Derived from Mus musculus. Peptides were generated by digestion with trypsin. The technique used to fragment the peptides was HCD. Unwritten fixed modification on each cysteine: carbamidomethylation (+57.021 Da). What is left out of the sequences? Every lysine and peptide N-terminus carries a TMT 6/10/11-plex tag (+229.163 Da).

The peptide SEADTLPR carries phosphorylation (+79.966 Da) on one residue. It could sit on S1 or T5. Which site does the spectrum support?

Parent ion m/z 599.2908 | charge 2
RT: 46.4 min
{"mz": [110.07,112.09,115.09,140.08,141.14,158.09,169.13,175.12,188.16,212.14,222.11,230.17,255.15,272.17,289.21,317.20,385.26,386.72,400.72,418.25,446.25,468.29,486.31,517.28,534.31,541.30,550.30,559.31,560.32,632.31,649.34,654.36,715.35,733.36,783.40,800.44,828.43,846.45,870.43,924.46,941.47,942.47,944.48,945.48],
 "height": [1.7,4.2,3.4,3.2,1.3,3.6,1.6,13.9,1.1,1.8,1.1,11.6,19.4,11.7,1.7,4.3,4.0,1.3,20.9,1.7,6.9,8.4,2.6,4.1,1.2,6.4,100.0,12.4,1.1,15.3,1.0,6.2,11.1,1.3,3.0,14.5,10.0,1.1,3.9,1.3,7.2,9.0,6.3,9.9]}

Judged by b1 at 317.20, b2 at 446.25 and b4 at 632.31, the fit is to T5 and not to S1. The modification is located at T5, i.e. SEADT(+79.97)LPR.

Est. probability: 99%
Peaks accounted for: 112.09 [Imm-R-NH3]; 158.09 [y1-NH3]; 175.12 [y1]; 230.17 [tag ion]; 255.15 [y2-NH3]; 272.17 [y2]; 289.21 [a1]; 317.20 [b1]; 385.26 [y3]; 418.25 [a2]; 446.25 [b2]; 468.29 [y4-H3PO4]; 517.28 [b3]; 550.30 [precursor-H3PO4²⁺]; 632.31 [b4]; 654.36 [y6-H3PO4]; 715.35 [b5-H3PO4]; 783.40 [y7-H3PO4]; 828.43 [b6-H3PO4]